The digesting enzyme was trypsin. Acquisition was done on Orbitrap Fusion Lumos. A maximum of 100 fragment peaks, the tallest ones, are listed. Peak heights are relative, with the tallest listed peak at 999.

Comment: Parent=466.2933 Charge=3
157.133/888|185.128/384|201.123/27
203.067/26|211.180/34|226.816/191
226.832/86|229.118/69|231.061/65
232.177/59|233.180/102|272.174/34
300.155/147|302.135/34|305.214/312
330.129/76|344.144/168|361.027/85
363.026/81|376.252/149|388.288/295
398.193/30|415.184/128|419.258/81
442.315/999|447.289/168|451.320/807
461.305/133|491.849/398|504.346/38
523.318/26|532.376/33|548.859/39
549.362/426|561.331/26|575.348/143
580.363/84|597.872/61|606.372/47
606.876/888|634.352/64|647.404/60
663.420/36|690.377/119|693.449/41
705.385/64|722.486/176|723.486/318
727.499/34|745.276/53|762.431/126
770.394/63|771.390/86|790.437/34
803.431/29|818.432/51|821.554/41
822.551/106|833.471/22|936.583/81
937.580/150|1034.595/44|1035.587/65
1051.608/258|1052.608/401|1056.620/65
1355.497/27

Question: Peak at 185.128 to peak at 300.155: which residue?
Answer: The gap equals 115.027 and corresponds to aspartate (D), which has a residue mass of 115.027.

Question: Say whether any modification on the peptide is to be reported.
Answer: Reportable modification: yes; a TMTpro tag on K6 and a TMTpro tag on K7.

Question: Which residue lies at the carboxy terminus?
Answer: The residue is lysine (K).

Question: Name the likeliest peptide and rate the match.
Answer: ALDDVK(+304.21)K(+304.21), probability 99%

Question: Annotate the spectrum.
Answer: 451.320 y1 +K(+304.21) | 442.315 y2 2+ +K(+304.21) | 491.849 y3 2+ +V | 549.362 y4 2+ +D | 606.876 y5 2+ +D | 663.420 y6 2+ +L | 185.128 b2 +AL | 300.155 b3 +D | 415.184 b4 +D | 597.872 y5-H2O 2+ | 157.133 a2 | 201.123 internal LD-CO | 203.067 internal DD-CO | 229.118 internal LD | 231.061 internal DD | 330.129 internal DDV | 344.144 internal LDD | 532.376 internal VK(+304.21) | 647.404 internal DVK(+304.21) | 762.431 internal DDVK(+304.21) | 305.214 tag ion

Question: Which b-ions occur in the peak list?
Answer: b2, b3 and b4.

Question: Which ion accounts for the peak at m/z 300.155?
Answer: mz=300.155; ion=b3; description=the first 3 residues (ALD), charge 1+

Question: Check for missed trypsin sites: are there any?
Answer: Count: 1. Location: after K6.

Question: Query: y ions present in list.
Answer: y1, y2, y3, y4, y5 and y6.